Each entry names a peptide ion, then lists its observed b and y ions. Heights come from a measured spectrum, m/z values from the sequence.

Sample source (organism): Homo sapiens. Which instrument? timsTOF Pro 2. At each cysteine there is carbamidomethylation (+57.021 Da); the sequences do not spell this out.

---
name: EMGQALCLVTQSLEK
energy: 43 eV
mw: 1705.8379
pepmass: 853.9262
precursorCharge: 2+
peaks:
  389.239: 55  # y3
  446.170: 62  # b4
  476.271: 100  # y4
  517.208: 68  # b5
  604.330: 52  # y5
  630.292: 72  # b6
  705.378: 79  # y6
  804.446: 47  # y7
  917.530: 47  # y8
  1077.561: 77  # y9
  1190.645: 95  # y10
  1231.581: 30  # b11
  1261.682: 62  # y11

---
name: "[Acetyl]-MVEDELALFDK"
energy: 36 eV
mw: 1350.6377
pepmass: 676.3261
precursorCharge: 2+
peaks:
  262.140: 62  # y2
  402.169: 65  # b3
  409.208: 4  # y3
  517.196: 24  # b4
  522.292: 40  # y4
  593.329: 100  # y5
  646.239: 41  # b5
  706.413: 44  # y6
  759.323: 4  # b6
  830.360: 29  # b7
  835.456: 39  # y7
  950.483: 50  # y8
  1079.526: 22  # y9
  1178.594: 55  # y10

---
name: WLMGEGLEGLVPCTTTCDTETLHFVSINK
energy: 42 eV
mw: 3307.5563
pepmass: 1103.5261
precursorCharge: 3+
peaks:
  431.211: 42  # b3
  461.272: 40  # y4
  529.803: 100  # y9 2+
  560.340: 57  # y5
  617.275: 39  # b5
  674.297: 30  # b6
  707.409: 47  # y6
  787.381: 48  # b7
  916.423: 59  # b8
  933.949: 55  # y16 2+
  957.552: 70  # y8
  973.445: 52  # b9
  1062.490: 81  # y18 2+
  1112.025: 17  # y19 2+
  1185.597: 69  # b11
  1187.642: 71  # y10
  1197.077: 33  # y21 2+
  1261.599: 60  # y22 2+
  1288.690: 14  # y11
  1346.651: 66  # y24 2+
  1439.683: 34  # y26 2+

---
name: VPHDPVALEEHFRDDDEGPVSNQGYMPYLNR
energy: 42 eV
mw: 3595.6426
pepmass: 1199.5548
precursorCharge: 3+
peaks:
  449.214: 93  # b4
  662.362: 84  # y5
  793.403: 76  # y6
  829.457: 73  # b8
  879.416: 68  # b15 2+
  1087.542: 75  # b10
  1255.561: 100  # y21 2+

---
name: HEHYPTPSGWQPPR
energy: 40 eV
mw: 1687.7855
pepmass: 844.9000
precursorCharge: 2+
peaks:
  567.231: 100  # b4
  765.331: 45  # b6
  827.416: 7  # y7
  924.469: 51  # y8
  1122.569: 51  # y10
  1422.691: 46  # y12
  1551.734: 19  # y13

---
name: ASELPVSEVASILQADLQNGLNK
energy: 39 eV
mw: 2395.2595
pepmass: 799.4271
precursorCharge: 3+
peaks:
  288.119: 34  # b3
  401.203: 57  # b4
  431.261: 59  # y4
  451.241: 100  # y8 2+
  498.256: 89  # b5
  545.304: 8  # y5
  597.324: 82  # b6
  607.330: 72  # y11 2+
  673.363: 92  # y6
  786.447: 48  # y7
  813.399: 67  # b8
  900.479: 47  # y17 2+
  901.474: 40  # y8
  912.467: 32  # b9
  972.511: 99  # y9
  983.504: 32  # b10
  998.539: 65  # y19 2+
  1055.081: 41  # y20 2+
  1070.536: 21  # b11
  1100.569: 64  # y10
  1183.620: 38  # b12
  1213.654: 36  # y11
  1413.770: 39  # y13